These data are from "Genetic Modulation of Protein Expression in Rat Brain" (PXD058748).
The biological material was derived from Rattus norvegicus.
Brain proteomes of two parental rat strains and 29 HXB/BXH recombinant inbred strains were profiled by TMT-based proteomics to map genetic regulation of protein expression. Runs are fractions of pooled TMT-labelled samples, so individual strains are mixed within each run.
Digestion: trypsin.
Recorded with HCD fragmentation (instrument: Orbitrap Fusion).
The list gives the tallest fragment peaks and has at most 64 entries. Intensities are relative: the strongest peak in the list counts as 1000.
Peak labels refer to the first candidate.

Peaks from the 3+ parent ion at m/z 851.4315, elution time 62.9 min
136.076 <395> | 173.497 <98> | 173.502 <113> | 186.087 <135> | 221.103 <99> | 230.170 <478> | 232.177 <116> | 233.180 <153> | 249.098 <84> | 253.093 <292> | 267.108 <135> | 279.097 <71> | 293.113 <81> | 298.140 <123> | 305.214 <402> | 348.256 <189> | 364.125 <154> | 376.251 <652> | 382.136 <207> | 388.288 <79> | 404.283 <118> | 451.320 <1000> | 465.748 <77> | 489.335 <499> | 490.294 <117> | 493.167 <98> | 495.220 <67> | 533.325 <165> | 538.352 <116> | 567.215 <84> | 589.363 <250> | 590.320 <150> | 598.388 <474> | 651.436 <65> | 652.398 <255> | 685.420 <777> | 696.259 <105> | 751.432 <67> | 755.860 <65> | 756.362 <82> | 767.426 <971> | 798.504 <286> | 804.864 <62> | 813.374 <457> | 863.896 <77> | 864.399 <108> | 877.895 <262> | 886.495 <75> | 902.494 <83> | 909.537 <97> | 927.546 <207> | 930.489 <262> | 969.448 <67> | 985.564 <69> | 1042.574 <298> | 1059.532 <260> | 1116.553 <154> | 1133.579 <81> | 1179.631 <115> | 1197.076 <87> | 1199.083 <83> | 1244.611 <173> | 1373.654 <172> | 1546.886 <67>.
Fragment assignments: y1 +K(tmtpro) = 451.32, y2 +F = 598.39, y3 +S = 685.42, y4 +L = 798.50, y5 +E = 927.55, y6 +D = 1042.57, y7 +H = 1179.63, y7++ = 590.32, b1 +(tmtpro)-A = 376.25, b2 +L = 489.34, b3 +Y = 652.40, b4 +D = 767.43, b5 +Y = 930.49, b6 +E = 1059.53, b7 +G = 1116.55, b8 +Q = 1244.61, b9 +E = 1373.65, b10++ +H = 755.86, b11++ +D = 813.37, b12++ +E = 877.90, y5-H2O = 909.54, b11-NH3++ = 804.86, b14-NH3++ = 969.45, a1 = 348.26, a5 = 902.49, int. GQ = 186.09, int. EH-H2O = 249.10, int. HD = 253.09, int. EH = 267.11, int. YD = 279.10, int. YE = 293.11, int. EHD-H2O = 364.13, int. EHD = 382.14, int. HDEL = 495.22, Imm-Y = 136.08, intact tag = 305.21, b10++ isotope = 756.36
Best hit: (tmtpro)-ALYDYEGQEHDELSFK(tmtpro)
Conf.: 99%
Modifications: a TMTpro tag on the N-terminus and a TMTpro tag on K16 | Chemical formula: C103[13C]14H172N22[15N]4O37 | Calculated monoisotopic mass: 2551.2728 Da | Backbone bonds with an ion: 15 of 15 | Protein match: Protein kinase C and casein kinase substrate in neurons 2 protein (Pacsin2, Q9QY17) | Neutral mass: 2551.273 Da